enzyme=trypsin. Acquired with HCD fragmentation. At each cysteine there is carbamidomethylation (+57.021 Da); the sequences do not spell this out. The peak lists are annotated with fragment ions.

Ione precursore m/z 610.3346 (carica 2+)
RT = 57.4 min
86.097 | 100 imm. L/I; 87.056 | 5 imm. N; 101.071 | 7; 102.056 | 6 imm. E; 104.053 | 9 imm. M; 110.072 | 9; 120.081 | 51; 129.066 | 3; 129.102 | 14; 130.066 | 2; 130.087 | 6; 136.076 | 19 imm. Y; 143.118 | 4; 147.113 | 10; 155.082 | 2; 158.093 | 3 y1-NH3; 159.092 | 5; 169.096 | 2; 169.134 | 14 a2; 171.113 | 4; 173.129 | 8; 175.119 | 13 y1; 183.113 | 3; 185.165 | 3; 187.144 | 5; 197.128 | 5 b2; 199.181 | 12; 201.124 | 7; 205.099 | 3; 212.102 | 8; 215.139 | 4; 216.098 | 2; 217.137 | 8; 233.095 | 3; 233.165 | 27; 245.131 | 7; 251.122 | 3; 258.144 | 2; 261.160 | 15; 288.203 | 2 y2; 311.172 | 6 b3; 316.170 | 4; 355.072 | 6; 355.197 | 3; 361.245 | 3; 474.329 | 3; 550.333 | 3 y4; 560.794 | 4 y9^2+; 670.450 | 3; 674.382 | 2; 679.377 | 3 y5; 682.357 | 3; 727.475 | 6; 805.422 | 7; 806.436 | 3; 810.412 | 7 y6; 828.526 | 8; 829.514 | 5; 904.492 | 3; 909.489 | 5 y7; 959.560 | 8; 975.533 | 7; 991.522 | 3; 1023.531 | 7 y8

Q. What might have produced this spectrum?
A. VPNVMEYVIR
Conf.: 0.90

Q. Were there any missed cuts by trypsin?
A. No, none.

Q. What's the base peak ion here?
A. The ion at m/z 86.097 is imm. L/I, corresponding to the immonium ion of leucine or isoleucine.